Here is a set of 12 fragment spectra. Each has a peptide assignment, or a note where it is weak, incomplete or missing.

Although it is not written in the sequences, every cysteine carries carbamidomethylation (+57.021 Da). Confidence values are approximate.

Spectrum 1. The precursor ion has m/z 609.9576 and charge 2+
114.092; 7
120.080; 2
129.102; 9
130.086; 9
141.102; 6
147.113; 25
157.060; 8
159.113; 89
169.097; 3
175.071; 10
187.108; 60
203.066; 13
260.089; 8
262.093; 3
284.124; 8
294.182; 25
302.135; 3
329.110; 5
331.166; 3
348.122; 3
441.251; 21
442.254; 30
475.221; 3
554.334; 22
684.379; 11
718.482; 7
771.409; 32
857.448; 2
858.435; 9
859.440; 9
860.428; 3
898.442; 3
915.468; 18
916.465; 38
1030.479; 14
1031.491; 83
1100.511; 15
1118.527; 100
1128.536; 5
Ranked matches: no confident match

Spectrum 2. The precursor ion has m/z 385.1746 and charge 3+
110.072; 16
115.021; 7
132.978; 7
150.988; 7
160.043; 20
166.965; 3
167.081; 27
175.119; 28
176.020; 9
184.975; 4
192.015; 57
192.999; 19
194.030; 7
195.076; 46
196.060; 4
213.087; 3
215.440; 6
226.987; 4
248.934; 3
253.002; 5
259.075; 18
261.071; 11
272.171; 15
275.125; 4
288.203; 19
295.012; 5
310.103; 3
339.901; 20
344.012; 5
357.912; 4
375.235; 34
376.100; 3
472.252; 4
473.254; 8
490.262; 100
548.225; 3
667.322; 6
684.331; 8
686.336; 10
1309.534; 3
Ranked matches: no confident match

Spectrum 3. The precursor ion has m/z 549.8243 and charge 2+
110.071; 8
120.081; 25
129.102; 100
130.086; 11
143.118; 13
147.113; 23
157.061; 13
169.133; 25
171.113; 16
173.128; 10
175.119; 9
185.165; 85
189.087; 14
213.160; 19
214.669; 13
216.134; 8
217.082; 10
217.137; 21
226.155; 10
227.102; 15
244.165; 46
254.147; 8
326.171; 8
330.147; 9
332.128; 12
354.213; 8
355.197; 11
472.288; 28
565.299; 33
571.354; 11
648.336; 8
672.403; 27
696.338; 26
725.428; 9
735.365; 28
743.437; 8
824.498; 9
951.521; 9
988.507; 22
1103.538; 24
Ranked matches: no reliable match

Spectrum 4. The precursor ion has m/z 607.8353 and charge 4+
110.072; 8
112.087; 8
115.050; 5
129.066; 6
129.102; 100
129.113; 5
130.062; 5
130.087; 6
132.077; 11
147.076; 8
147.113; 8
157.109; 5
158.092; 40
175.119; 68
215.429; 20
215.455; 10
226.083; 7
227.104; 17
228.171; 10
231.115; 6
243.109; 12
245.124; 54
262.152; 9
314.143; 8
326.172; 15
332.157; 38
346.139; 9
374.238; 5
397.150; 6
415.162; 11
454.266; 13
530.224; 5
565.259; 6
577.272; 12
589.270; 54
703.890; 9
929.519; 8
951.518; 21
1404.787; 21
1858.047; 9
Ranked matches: no confident match

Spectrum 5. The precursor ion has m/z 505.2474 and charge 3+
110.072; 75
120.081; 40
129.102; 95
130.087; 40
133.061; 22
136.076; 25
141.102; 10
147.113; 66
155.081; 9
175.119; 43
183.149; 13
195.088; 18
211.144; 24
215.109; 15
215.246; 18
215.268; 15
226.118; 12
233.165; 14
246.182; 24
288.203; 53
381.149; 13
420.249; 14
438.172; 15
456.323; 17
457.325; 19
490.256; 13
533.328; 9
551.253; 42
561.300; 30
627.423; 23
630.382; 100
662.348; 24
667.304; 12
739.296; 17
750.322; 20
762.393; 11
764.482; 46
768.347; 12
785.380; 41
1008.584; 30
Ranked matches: {"GVHNDTDLTASDLR": "very likely, 90%"}
Peak identities:
| m/z | ion |
|---|---|
| 110.072 | immonium H |
| 129.102 | a2 |
| 175.119 | y1 |
| 288.203 | y2 |
| 490.256 | y4 |
| 561.300 | y5 |
| 662.348 | y6 |
| 739.296 | b7 |

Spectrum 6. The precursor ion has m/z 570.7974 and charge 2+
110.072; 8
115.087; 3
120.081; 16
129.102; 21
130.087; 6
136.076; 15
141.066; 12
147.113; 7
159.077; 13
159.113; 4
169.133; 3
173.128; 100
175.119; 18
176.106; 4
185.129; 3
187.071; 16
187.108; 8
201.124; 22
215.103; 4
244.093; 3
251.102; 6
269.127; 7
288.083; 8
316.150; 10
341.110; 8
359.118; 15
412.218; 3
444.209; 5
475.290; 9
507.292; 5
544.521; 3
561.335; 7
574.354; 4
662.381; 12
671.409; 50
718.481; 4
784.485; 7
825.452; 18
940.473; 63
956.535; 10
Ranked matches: {"TVDYTSSLVR": "very likely, 85%", "anything else": "long shot, 15%"}
Peak identities:
| m/z | ion |
|---|---|
| 136.076 | immonium Y |
| 173.128 | a2 |
| 175.119 | y1 |
| 187.108 | internal-VD-CO |
| 201.124 | b2 |
| 215.103 | internal-VD |
| 316.150 | b3 |
| 561.335 | y5 |
| 662.381 | y6 |
| 825.452 | y7 |
| 940.473 | y8 |

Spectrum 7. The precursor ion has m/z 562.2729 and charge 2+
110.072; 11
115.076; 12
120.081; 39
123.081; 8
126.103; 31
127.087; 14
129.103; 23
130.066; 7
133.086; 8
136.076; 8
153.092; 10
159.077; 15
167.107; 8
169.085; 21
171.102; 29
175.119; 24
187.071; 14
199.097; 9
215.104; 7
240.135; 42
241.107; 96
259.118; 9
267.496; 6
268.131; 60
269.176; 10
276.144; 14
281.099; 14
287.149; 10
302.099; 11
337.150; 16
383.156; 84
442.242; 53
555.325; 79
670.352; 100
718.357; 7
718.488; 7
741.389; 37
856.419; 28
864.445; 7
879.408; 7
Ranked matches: unidentified

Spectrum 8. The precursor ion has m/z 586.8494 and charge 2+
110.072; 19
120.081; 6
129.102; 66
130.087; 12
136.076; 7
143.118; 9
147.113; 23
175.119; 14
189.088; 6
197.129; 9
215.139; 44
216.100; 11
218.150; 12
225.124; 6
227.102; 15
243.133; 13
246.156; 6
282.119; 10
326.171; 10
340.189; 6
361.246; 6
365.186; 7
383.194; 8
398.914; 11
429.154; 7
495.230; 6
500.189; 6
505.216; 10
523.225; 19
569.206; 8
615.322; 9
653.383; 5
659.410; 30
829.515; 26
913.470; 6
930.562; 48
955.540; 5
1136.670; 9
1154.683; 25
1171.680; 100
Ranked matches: no reliable match

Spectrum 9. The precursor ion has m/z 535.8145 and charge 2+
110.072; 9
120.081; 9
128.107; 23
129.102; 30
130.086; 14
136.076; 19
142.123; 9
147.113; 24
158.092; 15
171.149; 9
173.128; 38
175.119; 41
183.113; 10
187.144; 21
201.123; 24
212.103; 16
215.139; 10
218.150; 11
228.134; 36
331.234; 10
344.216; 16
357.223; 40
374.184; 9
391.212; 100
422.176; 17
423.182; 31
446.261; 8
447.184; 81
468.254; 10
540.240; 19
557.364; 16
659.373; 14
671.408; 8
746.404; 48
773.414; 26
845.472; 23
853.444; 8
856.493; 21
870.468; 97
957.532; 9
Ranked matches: {"LTGQNPVLTK": "very likely, 90%"}
Peak identities:
| m/z | ion |
|---|---|
| 129.102 | y1-H2O |
| 130.086 | y1-NH3 |
| 147.113 | y1 |
| 187.144 | a2 |
| 215.139 | b2 |
| 344.216 | y3-NH3 |
| 557.364 | y5 |
| 671.408 | y6 |
| 856.493 | y8 |
| 957.532 | y9 |

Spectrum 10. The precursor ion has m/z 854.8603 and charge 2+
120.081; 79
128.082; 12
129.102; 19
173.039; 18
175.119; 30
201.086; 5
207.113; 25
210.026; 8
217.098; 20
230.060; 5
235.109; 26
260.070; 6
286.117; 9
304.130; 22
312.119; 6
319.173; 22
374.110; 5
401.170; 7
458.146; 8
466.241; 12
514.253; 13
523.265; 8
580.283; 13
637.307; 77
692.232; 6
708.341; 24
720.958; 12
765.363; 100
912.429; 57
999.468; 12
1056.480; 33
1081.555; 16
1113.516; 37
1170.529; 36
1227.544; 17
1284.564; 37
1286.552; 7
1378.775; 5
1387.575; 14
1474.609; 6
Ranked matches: no peptide assigned

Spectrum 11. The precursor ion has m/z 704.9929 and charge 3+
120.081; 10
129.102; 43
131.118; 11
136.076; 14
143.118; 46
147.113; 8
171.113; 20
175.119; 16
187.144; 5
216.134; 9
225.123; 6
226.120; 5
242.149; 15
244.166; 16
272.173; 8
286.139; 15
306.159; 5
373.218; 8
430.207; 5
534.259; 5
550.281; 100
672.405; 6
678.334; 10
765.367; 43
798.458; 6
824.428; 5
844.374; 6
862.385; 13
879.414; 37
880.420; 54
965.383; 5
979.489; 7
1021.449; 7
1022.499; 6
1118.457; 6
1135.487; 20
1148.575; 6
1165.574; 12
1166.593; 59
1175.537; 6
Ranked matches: {"QVSVCFDIDADGVM(+15.99)TVNAR": "long shot, 30%", "KFNSQTSIDGDGFVM(+15.99)YMR with an M+1 precursor": "long shot, 20%", "anything else": "toss-up, 50%"}
The fragments do not clearly separate these candidates.
Peak identities, assuming the first:
| m/z | ion |
|---|---|
| 120.081 | immonium F |
| 175.119 | y1 |
| 1135.487 | b10 |

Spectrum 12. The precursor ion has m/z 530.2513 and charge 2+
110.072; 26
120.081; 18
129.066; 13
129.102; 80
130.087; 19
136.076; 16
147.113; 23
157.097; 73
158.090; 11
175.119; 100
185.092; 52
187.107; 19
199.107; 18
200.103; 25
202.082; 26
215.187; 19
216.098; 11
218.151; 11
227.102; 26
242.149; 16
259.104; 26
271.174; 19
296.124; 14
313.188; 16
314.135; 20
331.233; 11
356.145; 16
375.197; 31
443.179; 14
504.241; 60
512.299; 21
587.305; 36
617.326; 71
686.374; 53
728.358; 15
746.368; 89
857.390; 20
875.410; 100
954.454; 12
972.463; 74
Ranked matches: {"SPELEAEER": "toss-up, 45%", "SPEELAEER": "toss-up, 45%"}
These differ by one swap of neighbours.
Peak identities, assuming the first:
| m/z | ion |
|---|---|
| 157.097 | a2 |
| 158.090 | y1-NH3 |
| 175.119 | y1 |
| 185.092 | b2 |
| 199.107 | internal-PE-CO |
| 227.102 | internal-PE |
| 296.124 | b3-H2O |
| 314.135 | b3 |
| 504.241 | y4 |
| 728.358 | y6-H2O |
| 746.368 | y6 |
| 875.410 | y7 |
| 954.454 | y8-H2O |
| 972.463 | y8 |

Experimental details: The sample was sourced from Brachypodium distachyon. Protein cleavage by trypsin. Spectra were acquired on Q Exactive HF. Fragments with a clear isotope pattern were recalculated as singly charged ions.